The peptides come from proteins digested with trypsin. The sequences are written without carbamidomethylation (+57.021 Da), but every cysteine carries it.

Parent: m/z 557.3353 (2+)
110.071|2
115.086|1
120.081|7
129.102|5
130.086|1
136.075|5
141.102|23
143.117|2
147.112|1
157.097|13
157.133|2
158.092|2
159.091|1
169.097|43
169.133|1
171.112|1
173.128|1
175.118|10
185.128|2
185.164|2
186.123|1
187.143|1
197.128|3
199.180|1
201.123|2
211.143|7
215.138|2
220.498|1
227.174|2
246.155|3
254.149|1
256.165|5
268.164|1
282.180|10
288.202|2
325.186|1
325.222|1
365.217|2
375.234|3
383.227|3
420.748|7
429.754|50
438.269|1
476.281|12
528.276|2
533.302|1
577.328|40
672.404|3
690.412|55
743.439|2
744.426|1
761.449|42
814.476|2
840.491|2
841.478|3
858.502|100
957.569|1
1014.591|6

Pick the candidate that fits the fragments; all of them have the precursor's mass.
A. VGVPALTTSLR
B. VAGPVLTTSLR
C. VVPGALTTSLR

Pick A, VGVPALTTSLR. Matching b and y ions: 13 for A, 9 for B and 8 for C.

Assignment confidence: 99%
Marked peaks:
129.102 → a_2
141.102 → internal-PA-28
157.097 → b_2
157.133 → internal-AL-28
158.092 → y_1-17
169.097 → internal-PA
169.133 → internal-VP-28
173.128 → internal-SL-28
175.118 → y_1
185.128 → internal-AL
187.143 → internal-LT-28
197.128 → internal-VP
201.123 → internal-SL
215.138 → internal-LT
254.149 → internal-GVP
256.165 → b_3
268.164 → internal-VPA
282.180 → internal-PAL
288.202 → y_2
325.186 → internal-GVPA
375.234 → y_3
383.227 → internal-PALT
420.748 → y_8-18^2
429.754 → y_8^2
476.281 → y_4
577.328 → y_5
672.404 → y_6-18
690.412 → y_6
743.439 → y_7-18
744.426 → y_7-17
761.449 → y_7
840.491 → y_8-18
841.478 → y_8-17
858.502 → y_8
957.569 → y_9
1014.591 → y_10